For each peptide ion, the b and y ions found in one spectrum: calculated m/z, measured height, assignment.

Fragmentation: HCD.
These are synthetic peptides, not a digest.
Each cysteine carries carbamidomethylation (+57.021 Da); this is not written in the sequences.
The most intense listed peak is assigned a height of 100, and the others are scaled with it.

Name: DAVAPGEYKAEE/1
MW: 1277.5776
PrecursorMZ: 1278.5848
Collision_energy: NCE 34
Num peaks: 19
187.071 9 b2+
286.140 31 b3+
348.140 2 y3+
357.177 16 b4+
454.230 3 b5+
476.235 38 y4+
511.251 3 b6+
639.298 31 y5+
640.294 8 b7+
768.341 4 y6+
803.357 9 b8+
825.362 5 y7+
922.415 100 y8+
931.452 2 b9+
993.452 22 y9+
1002.489 20 b10+
1092.521 3 y10+
1131.532 10 b11+
1163.558 4 y11+

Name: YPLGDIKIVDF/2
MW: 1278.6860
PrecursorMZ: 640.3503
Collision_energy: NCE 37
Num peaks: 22
166.086 75 y1+
261.123 100 b2+
281.113 89 y2+
374.207 15 b3+
380.182 7 y3+
431.229 9 b4+
450.763 2 b8++
493.266 3 y4+
546.256 41 b5+
557.811 2 b10++
558.819 23 y10++
621.361 36 y5+
659.340 28 b6+
734.445 20 y6+
787.435 31 b7+
849.472 5 y7+
900.519 12 b8+
906.493 33 y8+
999.587 4 b9+
1019.577 22 y9+
1114.614 2 b10+
1116.630 5 y10+

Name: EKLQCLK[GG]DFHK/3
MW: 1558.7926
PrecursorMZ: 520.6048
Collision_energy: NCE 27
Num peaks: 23
147.113 24 y1+
216.124 1 y3++
258.145 5 b2+
273.637 1 y4++
284.172 15 y2+
371.229 11 b3+
394.706 13 y5++
431.240 24 y3+
451.248 13 y6++
507.774 2 b7++
531.263 49 y7++
546.267 44 y4+
565.287 4 b8++
595.293 30 y8++
651.835 100 y9++
659.318 7 b5+
707.351 22 b10++
715.882 10 y10++
772.402 6 b6+
788.405 35 y5+
901.489 9 y6+
1061.520 13 y7+
1189.578 1 y8+

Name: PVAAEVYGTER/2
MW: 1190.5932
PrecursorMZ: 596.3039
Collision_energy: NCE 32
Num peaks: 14
175.119 9 y1+
197.128 35 b2+
268.166 23 b3+
339.203 6 b4+
405.209 1 y3+
462.231 8 y4+
468.245 7 b5+
567.314 3 b6+
625.294 19 y5+
724.362 18 y6+
853.405 24 y7+
924.442 32 y8+
995.479 100 y9+
1094.548 21 y10+

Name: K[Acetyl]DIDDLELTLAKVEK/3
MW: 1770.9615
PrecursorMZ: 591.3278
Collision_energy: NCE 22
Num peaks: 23
147.113 11 y1+
286.140 44 b2+
375.224 3 y3+
394.747 18 y7++
399.224 11 b3+
451.289 25 y8++
492.748 4 b8++
503.319 9 y4+
515.811 5 y9++
543.272 21 b9++
574.356 25 y5+
629.278 14 b5+
629.866 5 y11++
687.380 36 y12++
742.362 14 b6+
743.922 100 y13++
748.914 5 b13++
788.488 32 y7+
801.435 46 y14++
813.435 5 b14++
871.404 37 b7+
901.572 19 y8+
984.488 5 b8+

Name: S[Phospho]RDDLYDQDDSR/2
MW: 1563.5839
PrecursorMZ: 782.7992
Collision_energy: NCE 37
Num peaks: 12
175.119 10 y1+
262.151 100 y2+
377.178 19 y3+
492.205 2 y4+
620.263 28 y5+
699.300 16 y11++
735.290 11 y6+
898.354 14 y7+
1011.438 18 y8+
1126.465 7 y9+
1188.421 2 b9+
1241.492 6 y10+

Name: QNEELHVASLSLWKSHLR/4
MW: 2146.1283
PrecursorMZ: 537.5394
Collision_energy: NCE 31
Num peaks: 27
175.119 23 y1+
213.135 2 y3++
243.109 3 b2+
256.651 6 y4++
288.203 9 y2+
320.698 11 y5++
376.172 3 b6++
413.738 30 y6++
425.262 17 y3+
470.280 11 y7++
511.960 28 y13+++
512.294 100 y4+
513.796 33 y8++
549.654 20 y14+++
570.338 10 y9++
592.669 9 y15+++
613.854 31 y10++
635.683 14 y16+++
640.389 52 y5+
649.372 71 y11++
673.697 10 y17+++
698.907 46 y12++
767.436 15 y13++
823.978 2 y14++
826.468 35 y6+
939.552 7 y7+
1026.584 9 y8+

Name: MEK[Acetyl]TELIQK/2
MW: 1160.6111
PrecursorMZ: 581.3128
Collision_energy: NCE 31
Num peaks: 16
147.113 28 y1+
261.090 43 b2+
275.171 43 y2+
388.255 31 y3+
431.196 46 b3+
451.271 25 y7++
501.340 28 y4+
515.793 7 y8++
532.244 7 b4+
630.382 35 y5+
661.286 9 b5+
731.430 100 y6+
774.370 13 b6+
887.454 3 b7+
901.535 93 y7+
1030.578 33 y8+

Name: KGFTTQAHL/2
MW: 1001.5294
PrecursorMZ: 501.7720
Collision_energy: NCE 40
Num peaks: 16
132.102 10 y1+
186.124 8 b2+
269.161 100 y2+
333.192 7 b3+
340.198 24 y3+
434.240 3 b4+
436.225 6 b8++
468.257 7 y4+
535.287 4 b5+
569.304 15 y5+
663.346 7 b6+
670.352 15 y6+
734.383 24 b7+
817.420 8 y7+
871.442 3 b8+
874.442 24 y8+

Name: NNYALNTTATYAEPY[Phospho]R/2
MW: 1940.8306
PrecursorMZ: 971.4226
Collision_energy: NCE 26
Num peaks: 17
175.119 4 y1+
229.093 34 b2+
392.156 56 b3+
463.194 40 b4+
515.201 100 y3+
644.244 5 y4+
715.281 32 y5+
791.368 8 b7+
857.380 8 y14++
878.344 32 y6+
979.392 35 y7+
1050.429 38 y8+
1151.477 37 y9+
1252.525 43 y10+
1366.568 60 y11+
1479.652 39 y12+
1550.689 29 y13+